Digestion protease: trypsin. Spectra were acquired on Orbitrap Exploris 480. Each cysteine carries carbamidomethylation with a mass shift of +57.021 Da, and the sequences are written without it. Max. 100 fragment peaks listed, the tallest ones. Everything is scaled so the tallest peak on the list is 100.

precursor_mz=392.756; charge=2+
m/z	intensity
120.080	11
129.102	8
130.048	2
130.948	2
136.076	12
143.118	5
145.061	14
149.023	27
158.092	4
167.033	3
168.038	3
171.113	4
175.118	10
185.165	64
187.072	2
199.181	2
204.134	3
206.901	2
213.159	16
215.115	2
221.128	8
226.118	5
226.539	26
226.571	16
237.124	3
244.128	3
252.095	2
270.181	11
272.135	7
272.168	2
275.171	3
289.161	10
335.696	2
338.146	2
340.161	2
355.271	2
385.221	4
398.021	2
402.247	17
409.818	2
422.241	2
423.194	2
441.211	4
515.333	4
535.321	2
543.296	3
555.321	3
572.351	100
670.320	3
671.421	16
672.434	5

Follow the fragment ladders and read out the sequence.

With m/z 392.756 and charge 2+, the precursor has a neutral mass of 783.497 Da.

Reading the y ions from the C-terminus, with water plus a proton (19.018) as the start:
y1 175.118: +156.100 = R
y? 289.161: +114.043 = possibly N, or G + G
y? 402.247: +113.086 = L/I
y? 515.333: +113.086 = L/I
y? 572.351: +57.018 = G
y? 671.421: +99.070 = V
Final y -> MH+: 113.08 = L/I

In the b series, reading runs from the N-terminus and begins at a proton (1.007):
b2 213.159: +212.152 = tentatively L/I + V, order unknown
b3 270.181: +57.022 = G

These steps get as far as LVGLL<gap 114.043>R, leaving the gaps open. Any L could be I.

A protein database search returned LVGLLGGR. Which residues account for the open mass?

GG accounts for the 114.043 gap (calc. 114.043).
Calculated mass 783.497 Da; observed 783.497 Da.

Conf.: almost certain
Assignments:
y(6)	572.35
a(2)	185.17
y(4)	402.25
b(2)	213.16
y(7)	671.42
b(3)	270.18
y(3)	289.16
y(1)	175.12
y(3)-NH3	272.14
GL-CO internal	143.12
y(1)-NH3	158.09
y(5)	515.33
y(4)-NH3	385.22
GL internal	171.11
y(6)-NH3	555.32
y(2)-NH3	215.12